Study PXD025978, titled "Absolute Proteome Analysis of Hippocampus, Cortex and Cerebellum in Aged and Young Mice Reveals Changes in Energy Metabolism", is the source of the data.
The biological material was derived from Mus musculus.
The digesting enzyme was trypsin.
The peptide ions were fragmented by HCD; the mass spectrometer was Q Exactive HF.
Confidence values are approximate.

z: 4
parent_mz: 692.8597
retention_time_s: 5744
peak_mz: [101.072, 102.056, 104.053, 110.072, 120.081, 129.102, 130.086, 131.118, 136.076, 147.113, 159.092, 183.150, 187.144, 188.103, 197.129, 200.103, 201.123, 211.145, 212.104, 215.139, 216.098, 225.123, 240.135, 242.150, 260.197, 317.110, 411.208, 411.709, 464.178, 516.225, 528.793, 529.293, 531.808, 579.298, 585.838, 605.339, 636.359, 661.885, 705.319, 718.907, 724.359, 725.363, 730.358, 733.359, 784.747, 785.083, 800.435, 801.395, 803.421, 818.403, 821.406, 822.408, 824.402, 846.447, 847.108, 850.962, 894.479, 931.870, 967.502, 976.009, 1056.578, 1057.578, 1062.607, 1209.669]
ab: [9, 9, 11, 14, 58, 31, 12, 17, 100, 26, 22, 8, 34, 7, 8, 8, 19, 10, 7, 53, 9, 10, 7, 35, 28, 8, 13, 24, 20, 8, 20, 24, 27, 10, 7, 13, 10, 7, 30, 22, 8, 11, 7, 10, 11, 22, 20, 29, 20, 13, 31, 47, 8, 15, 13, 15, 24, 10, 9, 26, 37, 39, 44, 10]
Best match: LQFSNDIYSTYNLFPPRHLSDIK
Estimated confidence: firm
Formula: C128H190N32O37
Theoretical neutral mass: 2767.3970 Da
Backbone bonds with an ion: 12 of 22
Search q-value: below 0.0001
Source protein: m7GpppX diphosphatase (Dcps, Q9DAR7)
Residues: 105-127
Organism: Mus musculus
Observed mass: 2767.410 Da
Peak annotations:
- immonium Q, 101.072
- immonium H, 110.072
- immonium F, 120.081
- y1-H2O, 129.102
- y1-NH3, 130.086
- immonium Y, 136.076
- y1, 147.113
- LS internal, 201.123
- b2-NH3, 225.123
- b2, 242.150
- y2, 260.197
- SND internal, 317.110
- FSND internal, 464.178
- y9++, 531.808
- y10++, 605.339
- y11++, 661.885
- b6, 705.319
- y12++, 718.907
- y13++, 800.435
- b7, 818.403
- y14++, 850.962
- y15++, 894.479
- y16-NH3++, 967.502
- y16++, 976.009
- y9, 1062.607
- y10, 1209.669